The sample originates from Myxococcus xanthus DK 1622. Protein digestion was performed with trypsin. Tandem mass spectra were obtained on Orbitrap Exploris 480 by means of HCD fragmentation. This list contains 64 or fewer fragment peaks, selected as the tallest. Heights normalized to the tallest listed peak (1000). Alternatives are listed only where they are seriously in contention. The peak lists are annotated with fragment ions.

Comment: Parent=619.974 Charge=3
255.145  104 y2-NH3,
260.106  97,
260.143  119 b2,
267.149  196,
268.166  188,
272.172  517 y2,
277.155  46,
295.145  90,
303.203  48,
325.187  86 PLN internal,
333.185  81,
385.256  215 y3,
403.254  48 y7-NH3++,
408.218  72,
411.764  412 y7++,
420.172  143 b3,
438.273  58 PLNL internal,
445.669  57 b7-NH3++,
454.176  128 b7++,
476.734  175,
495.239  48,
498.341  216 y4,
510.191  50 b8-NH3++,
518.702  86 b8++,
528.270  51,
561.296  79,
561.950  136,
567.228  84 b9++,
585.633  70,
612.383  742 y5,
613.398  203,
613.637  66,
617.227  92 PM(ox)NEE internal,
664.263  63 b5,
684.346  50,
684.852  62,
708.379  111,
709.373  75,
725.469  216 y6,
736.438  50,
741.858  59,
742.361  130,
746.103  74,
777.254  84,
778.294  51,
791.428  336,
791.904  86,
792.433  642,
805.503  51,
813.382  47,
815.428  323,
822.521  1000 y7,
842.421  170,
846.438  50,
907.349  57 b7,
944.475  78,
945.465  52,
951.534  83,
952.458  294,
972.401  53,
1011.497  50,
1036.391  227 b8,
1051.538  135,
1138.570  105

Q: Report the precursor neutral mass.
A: 1856.900 Da, where the mass equals 3 times (m/z − 1.00728).

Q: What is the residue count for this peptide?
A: The peptide has 15 residues.

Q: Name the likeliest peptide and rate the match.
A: MKC(cam)PM(ox)NEEPLNLIPR
Confidence: almost certain, 98%